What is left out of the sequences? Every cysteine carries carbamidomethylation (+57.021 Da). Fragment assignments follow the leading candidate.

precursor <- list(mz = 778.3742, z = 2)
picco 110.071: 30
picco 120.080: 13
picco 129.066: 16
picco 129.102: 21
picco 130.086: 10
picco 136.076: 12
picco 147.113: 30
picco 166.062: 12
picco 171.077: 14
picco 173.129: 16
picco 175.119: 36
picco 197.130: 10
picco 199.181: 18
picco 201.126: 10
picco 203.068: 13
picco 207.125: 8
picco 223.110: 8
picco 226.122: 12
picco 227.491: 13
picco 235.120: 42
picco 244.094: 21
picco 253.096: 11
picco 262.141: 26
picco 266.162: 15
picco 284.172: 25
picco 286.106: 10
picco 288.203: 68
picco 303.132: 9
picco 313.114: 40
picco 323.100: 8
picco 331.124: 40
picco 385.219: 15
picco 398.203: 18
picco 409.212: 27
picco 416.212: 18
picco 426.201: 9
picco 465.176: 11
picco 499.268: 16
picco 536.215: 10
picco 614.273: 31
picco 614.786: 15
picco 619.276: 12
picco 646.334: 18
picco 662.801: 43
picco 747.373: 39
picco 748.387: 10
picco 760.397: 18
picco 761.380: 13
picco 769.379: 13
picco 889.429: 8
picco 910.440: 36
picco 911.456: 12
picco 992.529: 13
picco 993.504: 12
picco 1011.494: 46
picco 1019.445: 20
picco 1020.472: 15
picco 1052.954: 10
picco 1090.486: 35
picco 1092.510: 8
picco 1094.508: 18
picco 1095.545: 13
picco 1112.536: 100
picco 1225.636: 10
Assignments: H immonium (110.07), F immonium (120.08), b2 (129.07), y1-H2O (129.10), y1-NH3 (130.09), Y immonium (136.08), y1 (147.11), int. SI-CO (173.13), int. SI (201.13), int. DS (203.07), b3 (244.09), y2-H2O (266.16), y2 (284.17), a4 (303.13), b4-H2O (313.11), b4 (331.12), y3 (385.22), b5-H2O (426.20), y4 (499.27), y5 (646.33), y6 (747.37), prec-H2O 2+ (769.38), y7 (910.44), y8 (1011.49), y9-H2O (1094.51), y9 (1112.54), y10 (1225.64)
Peptide: GADSITTYTFNTHK (0.99)
Precursor mass error: +1.5 ppm
Share of listed intensity explained: 49%
Neutral mass: 1554.734 Da
Order not shown by the fragments: G1-A2

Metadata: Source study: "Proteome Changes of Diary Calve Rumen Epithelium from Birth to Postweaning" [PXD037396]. The origin of the sample is Bos taurus. Proteolysis was carried out with trypsin. Precursors were fragmented using HCD; instrument: Q Exactive HF.